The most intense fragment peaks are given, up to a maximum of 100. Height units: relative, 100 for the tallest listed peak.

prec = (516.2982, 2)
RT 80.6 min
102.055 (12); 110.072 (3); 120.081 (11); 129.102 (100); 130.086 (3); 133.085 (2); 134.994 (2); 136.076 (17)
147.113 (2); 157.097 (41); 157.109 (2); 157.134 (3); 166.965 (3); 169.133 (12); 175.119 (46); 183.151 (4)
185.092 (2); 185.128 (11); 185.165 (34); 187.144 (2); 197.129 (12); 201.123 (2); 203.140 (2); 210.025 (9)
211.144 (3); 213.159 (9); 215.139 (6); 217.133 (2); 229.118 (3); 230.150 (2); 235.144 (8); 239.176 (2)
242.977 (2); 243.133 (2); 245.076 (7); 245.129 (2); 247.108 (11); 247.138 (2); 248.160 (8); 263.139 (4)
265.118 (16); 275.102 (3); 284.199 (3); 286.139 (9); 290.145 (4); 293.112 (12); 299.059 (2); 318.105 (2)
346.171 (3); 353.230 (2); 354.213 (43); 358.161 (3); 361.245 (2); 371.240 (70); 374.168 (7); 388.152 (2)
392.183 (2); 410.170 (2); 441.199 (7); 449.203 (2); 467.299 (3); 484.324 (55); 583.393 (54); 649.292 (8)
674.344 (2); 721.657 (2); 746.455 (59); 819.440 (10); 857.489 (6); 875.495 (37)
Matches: {"GVEYVIPVR": 0.99}
Monoisotopic mass: 1030.5811 Da | Source protein: Heat shock protein 20.5, putative (8032367, B7PWF5) | Residues: 174-182 | Taxon: Ixodes scapularis | Order not shown by the fragments: G1-V2, P7-V8
Explained peaks: 102.06 (immonium E); 129.10 (a2+); 136.08 (immonium Y); 157.10 (b2+); 157.11 (y1-H2O+); 169.13 (internal-PV-CO); 175.12 (y1+); 183.15 (internal-IP-CO); 185.17 (internal-VI-CO); 197.13 (internal-PV); 201.12 (internal-VE-CO); 211.14 (internal-IP); 213.16 (internal-VI); 229.12 (internal-VE); 235.14 (internal-YV-CO); 263.14 (internal-YV); 265.12 (internal-EY-CO); 275.10 (internal-EY-H2O); 286.14 (b3+); 293.11 (internal-EY); 353.23 (y3-H2O+); 354.21 (y3-NH3+); 371.24 (y3+); 374.17 (internal-VEY-H2O); 392.18 (internal-VEY); 449.20 (b4+); 467.30 (y4-NH3+); 484.32 (y4+); 583.39 (y5+); 746.46 (y6+); 875.50 (y7+)

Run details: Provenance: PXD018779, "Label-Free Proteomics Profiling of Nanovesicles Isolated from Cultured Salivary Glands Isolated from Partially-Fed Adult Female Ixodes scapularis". Species: Ixodes scapularis. Experimental condition: material: salivary gland extracellular vesicles; time: partially fed adult female, 24 hours ex vivo culture; medium: L15C300 vesicle-free medium; extract: sucrose gradient vesicle fraction. Proteolysis was carried out with trypsin. Tandem mass spectra were obtained on Q Exactive HF.